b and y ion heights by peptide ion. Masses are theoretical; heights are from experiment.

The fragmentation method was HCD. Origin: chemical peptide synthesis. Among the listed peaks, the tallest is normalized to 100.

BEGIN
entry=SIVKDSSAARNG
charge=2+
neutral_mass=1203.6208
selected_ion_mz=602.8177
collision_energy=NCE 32
productMz = 201.1234; i = 44; label = b2
productMz = 300.1918; i = 5; label = b3
productMz = 417.2205; i = 4; label = y4
productMz = 453.2254; i = 48; label = y9++
productMz = 488.2576; i = 8; label = y5
productMz = 502.7596; i = 40; label = y10++
productMz = 543.3137; i = 7; label = b5
productMz = 575.2896; i = 11; label = y6
productMz = 662.3217; i = 46; label = y7
productMz = 777.3486; i = 100; label = y8
productMz = 905.4435; i = 56; label = y9
productMz = 1004.5120; i = 35; label = y10
END

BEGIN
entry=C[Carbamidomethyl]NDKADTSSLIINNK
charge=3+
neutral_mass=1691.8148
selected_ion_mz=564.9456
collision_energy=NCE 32
productMz = 147.1128; i = 8; label = y1
productMz = 261.1557; i = 21; label = y2
productMz = 275.0808; i = 3; label = b2
productMz = 301.1870; i = 3; label = y5++
productMz = 352.6371; i = 4; label = b6++
productMz = 375.1987; i = 45; label = y3
productMz = 390.1078; i = 4; label = b3
productMz = 403.1609; i = 5; label = b7++
productMz = 488.2827; i = 100; label = y4
productMz = 490.1929; i = 3; label = b9++
productMz = 601.3668; i = 81; label = y5
productMz = 704.2668; i = 18; label = b6
productMz = 714.4509; i = 19; label = y6
productMz = 801.4828; i = 26; label = y7
productMz = 805.3145; i = 10; label = b7
productMz = 888.5149; i = 10; label = y8
productMz = 892.3465; i = 4; label = b8
productMz = 979.3785; i = 17; label = b9
productMz = 1092.4626; i = 13; label = b10
END

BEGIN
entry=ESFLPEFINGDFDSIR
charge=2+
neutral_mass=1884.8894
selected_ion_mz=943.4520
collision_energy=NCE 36
productMz = 175.1190; i = 25; label = y1
productMz = 217.0819; i = 27; label = b2
productMz = 288.2030; i = 6; label = y2
productMz = 364.1503; i = 32; label = b3
productMz = 375.2350; i = 72; label = y3
productMz = 477.2344; i = 2; label = b4
productMz = 490.2620; i = 6; label = y4
productMz = 637.3304; i = 71; label = y5
productMz = 705.3384; i = 4; label = y12++
productMz = 752.3574; i = 7; label = y6
productMz = 809.3788; i = 40; label = y7
productMz = 923.4218; i = 61; label = y8
productMz = 1036.5059; i = 37; label = y9
productMz = 1183.5742; i = 39; label = y10
productMz = 1312.6168; i = 16; label = y11
productMz = 1409.6696; i = 100; label = y12
productMz = 1522.7537; i = 2; label = y13
END

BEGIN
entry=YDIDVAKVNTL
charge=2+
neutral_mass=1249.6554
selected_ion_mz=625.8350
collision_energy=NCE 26
productMz = 132.1019; i = 8; label = y1
productMz = 233.1496; i = 21; label = y2
productMz = 279.0975; i = 100; label = b2
productMz = 347.1925; i = 4; label = y3
productMz = 392.1816; i = 14; label = b3
productMz = 446.2609; i = 2; label = y4
productMz = 486.7899; i = 6; label = y9++
productMz = 507.2086; i = 33; label = b4
productMz = 509.7638; i = 2; label = b9++
productMz = 560.2877; i = 5; label = b10++
productMz = 574.3559; i = 19; label = y5
productMz = 606.2770; i = 11; label = b5
productMz = 645.3930; i = 59; label = y6
productMz = 677.3141; i = 5; label = b6
productMz = 744.4614; i = 29; label = y7
productMz = 805.4091; i = 2; label = b7
productMz = 859.4883; i = 55; label = y8
productMz = 904.4775; i = 7; label = b8
productMz = 972.5724; i = 28; label = y9
productMz = 1018.5204; i = 8; label = b9
productMz = 1087.5994; i = 11; label = y10
productMz = 1119.5681; i = 4; label = b10
END